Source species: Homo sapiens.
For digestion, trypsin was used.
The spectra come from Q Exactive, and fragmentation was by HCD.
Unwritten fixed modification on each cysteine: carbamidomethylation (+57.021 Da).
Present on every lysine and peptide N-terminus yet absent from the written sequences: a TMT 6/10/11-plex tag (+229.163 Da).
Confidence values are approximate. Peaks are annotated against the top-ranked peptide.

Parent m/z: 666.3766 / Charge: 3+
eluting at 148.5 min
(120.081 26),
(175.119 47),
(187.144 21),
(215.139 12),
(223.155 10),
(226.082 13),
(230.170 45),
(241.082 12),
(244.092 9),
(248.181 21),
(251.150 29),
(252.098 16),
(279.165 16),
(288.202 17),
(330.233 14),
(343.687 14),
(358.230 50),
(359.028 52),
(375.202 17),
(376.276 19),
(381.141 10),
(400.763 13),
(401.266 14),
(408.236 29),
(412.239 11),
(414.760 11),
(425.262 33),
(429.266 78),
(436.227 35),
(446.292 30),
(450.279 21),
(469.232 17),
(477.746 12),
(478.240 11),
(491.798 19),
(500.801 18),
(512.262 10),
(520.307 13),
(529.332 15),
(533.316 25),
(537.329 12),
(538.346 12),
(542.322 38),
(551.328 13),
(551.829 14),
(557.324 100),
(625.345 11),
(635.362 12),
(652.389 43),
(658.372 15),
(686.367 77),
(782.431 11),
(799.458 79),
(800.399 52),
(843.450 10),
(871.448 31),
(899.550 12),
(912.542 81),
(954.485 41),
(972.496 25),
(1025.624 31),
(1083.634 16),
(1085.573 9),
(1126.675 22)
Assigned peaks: 175.12 y1 +R, 288.20 y2 +L, 425.26 y3 +H, 538.35 y4 +I, 652.39 y5 +N, 799.46 y6 +F, 912.54 y7 +L, 1025.62 y8 +L, 1126.68 y9 +T, 358.23 b1 +Q, 429.27 b2 +A, 557.32 b3 +Q, 686.37 b4 +E, 871.45 b6 +NA, 972.50 b7 +T, 1085.57 b8 +L, 408.24 y3-NH3, 635.36 y5-NH3, 782.43 y6-NH3, 412.24 b2-NH3, 954.49 b7-H2O, 330.23 a1, 401.27 a2, 529.33 a3, 658.37 a4, 843.45 a6, 187.14 int TL-CO, 215.14 int TL, 223.16 int IH-CO, 226.08 int EN-H2O, 244.09 int EN, 251.15 int IH, 375.20 int LFN, 512.26 int FNIH, 120.08 F immonium, 230.17 intact tag
Best candidate: QAQENATLLFNIHLR
Reliability: 99%
Modifications: only the fixed ones
Chemical formula: C86[13C]4H146N25[15N]O25
Monoisotopic mass: 1996.1057 Da
Source protein: DNA-directed RNA polymerase II subunit RPB1 (POLR2A, P24928)
Position in protein: 1032-1046
Precursor neutral mass: 1996.108 Da
Stretches of unproven order: N5-A6